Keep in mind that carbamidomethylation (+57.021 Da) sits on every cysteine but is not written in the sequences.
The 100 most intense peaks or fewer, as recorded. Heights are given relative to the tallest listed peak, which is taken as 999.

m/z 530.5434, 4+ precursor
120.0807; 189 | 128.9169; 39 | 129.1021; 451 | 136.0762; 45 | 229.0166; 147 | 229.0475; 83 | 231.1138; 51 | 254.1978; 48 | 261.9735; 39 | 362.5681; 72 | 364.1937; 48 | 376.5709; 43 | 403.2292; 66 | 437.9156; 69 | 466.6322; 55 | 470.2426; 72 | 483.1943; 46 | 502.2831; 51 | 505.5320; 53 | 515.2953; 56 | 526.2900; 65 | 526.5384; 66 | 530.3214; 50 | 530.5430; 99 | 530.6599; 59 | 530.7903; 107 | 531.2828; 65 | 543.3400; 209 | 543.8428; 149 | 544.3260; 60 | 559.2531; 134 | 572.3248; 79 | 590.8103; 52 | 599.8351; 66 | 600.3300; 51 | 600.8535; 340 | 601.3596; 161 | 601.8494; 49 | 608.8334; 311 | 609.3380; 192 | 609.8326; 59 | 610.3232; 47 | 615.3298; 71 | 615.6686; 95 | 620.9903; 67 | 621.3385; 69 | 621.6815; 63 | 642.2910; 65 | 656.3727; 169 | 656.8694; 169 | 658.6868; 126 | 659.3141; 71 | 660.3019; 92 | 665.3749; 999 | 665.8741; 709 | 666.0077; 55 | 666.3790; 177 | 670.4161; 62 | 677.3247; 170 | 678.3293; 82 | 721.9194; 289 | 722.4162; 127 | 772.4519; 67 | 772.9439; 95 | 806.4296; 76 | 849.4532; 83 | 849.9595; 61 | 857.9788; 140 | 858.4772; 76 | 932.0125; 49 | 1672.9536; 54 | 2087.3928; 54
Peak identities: 543.3400 y9 2+ | 362.5681 y9 3+ | 600.8535 y10 2+ +D | 665.3749 y11 2+ +E | 721.9194 y12 2+ +L | 772.4519 y13 2+ +T | 515.2953 y13 3+ | 857.9788 y15 2+ +GN | 572.3248 y15 3+ | 621.3385 y16 3+ +F | 677.3247 b6 | 656.3727 y11-H2O 2+ | 849.4532 y15-NH3 2+ | 559.2531 b5-NH3 | 659.3141 b6-H2O | 660.3019 b6-NH3 | 526.2900 prec-NH3 4+ | 530.5430 prec 4+ | 120.0807 F immonium | 526.5384 prec-NH3 4+ M+1 | 530.7903 prec 4+ M+1 | 543.8428 y9 2+ M+1 | 601.3596 y10 2+ M+1 | 656.8694 y11-H2O 2+ M+1 | 665.8741 y11 2+ M+1 | 666.3790 y11 2+ M+2 | 678.3293 b6 M+1 | 722.4162 y12 2+ M+1 | 849.9595 y15-NH3 2+ M+1 | 858.4772 y15 2+ M+1
Peptide call: KEFGNTLEDKARELISRI (very likely, 90%)
Modifications: none
Formula: C92H155N27O30
Mass error: +0.6 ppm
Intensity explained: 61%
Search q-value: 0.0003
Measured neutral mass: 2118.144 Da
Order not shown by the fragments: K1-E2, G4-N5, K10-I18

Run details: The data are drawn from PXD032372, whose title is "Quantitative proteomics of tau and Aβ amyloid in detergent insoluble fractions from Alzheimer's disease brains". organism=Homo sapiens. Recorded for this sample: material: frontal cortex; clinical group: Alzheimer's disease. The digestion used Lys-N. Mass spectrometer: Orbitrap Eclipse. Fragmentation method: HCD.